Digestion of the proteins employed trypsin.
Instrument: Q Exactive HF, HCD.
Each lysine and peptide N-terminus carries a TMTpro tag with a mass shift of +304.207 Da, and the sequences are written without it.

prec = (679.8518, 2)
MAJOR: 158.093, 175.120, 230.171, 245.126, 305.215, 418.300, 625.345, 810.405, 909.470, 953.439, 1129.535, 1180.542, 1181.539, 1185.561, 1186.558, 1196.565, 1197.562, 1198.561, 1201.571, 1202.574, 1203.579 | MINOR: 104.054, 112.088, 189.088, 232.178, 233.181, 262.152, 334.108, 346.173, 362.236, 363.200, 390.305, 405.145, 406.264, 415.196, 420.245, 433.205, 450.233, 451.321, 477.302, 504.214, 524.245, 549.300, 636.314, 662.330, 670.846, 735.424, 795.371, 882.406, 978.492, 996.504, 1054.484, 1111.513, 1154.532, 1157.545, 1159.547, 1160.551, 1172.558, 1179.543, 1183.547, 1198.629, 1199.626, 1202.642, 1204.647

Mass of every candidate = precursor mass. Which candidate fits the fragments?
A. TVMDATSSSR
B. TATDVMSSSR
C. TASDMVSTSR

Result: C, TASDMVSTSR. Looking at matched b and y ions, we get 4 for A, 6 for B and 13 for C.

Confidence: firm
Fragment ions:
175.120 → y1
810.405 → b5
305.215 → intact tag
953.439 → y9
245.126 → y2-NH3
158.093 → y1-NH3
909.470 → b6
112.088 → immonium R-NH3
882.406 → y8
104.054 → immonium M
433.205 → y4-NH3
262.152 → y2
978.492 → b7-H2O
450.233 → y4
795.371 → y7
405.145 → int(ASDM)
346.173 → y3-NH3
549.300 → y5
662.330 → y6-H2O
406.264 → b1
477.302 → b2
996.504 → b7
670.846 → prec-H2O(2+)
334.108 → int(SDM)
363.200 → y3